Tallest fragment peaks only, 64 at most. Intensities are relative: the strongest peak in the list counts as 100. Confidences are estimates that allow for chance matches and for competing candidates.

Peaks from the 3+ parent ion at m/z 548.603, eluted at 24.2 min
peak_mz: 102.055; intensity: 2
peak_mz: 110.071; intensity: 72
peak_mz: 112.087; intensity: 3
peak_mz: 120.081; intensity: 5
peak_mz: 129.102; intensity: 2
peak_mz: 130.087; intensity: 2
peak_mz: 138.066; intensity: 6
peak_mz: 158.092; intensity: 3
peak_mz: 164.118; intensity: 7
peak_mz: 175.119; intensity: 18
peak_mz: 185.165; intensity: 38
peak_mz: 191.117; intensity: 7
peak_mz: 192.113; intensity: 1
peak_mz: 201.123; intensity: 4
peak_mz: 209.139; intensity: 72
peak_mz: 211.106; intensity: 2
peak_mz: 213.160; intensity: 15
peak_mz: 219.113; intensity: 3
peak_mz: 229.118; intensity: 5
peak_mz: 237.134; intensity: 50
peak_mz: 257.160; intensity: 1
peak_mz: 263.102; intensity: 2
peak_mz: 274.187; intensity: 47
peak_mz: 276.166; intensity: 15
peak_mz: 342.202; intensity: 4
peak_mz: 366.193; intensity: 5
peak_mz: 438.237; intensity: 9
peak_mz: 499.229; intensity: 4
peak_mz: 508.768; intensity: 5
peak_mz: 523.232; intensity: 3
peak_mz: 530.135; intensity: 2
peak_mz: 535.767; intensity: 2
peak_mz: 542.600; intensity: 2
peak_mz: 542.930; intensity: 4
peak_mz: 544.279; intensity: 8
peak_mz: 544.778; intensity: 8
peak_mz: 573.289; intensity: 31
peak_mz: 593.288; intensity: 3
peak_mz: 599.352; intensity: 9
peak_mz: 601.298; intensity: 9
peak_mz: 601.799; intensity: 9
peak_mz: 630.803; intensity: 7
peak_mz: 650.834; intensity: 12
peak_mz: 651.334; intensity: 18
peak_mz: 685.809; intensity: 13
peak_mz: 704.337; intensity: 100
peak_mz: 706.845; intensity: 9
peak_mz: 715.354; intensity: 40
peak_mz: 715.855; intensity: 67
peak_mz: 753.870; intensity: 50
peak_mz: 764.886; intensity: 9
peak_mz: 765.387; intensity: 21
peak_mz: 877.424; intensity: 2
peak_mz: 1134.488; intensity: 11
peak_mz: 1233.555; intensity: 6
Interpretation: HVFDEC[Carbamidomethyl]TRPVEVR
ID confidence: confident
Modified residues: carbamidomethylation on C6
Theoretical neutral mass: 1642.7886 Da
Matched intensity: 60%
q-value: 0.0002
Protein match: RNA recognition motif domain-containing protein (BN1205_015220, B9PGV5)
Measured neutral mass: 1642.787 Da
What each peak is: E immonium at 102.055 | H immonium at 110.071 | R-NH3 immonium at 112.087 | F immonium at 120.081 | y1-NH3 at 158.092 | y1 at 175.119 | int. VE-CO at 201.123 | a2 at 209.139 | int. VE-H2O at 211.106 | int. VE at 229.118 | b2 at 237.134 | y2-NH3 at 257.160 | int. FD at 263.102 | y2 at 274.187 | b3-H2O at 366.193 | b4 at 499.229 | y8++ at 508.768 | b8++ at 523.232 | precursor-H2O+++ at 542.600 | precursor-NH3+++ at 542.930 | y9++ at 573.289 | y5 at 599.352 | y10++ at 630.803 | b11++ at 685.809 | y11++ at 704.337 | y12++ at 753.870

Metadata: organism=Toxoplasma gondii RH. The sample: strain: RH Δku80 TATi; material: tachyzoites; treatment: biotin; dose: 150 µM; time: 24 h; medium: ED1 medium in human foreskin fibroblasts; extract: streptavidin pulldown. The protease here was trypsin. Acquired on Q Exactive.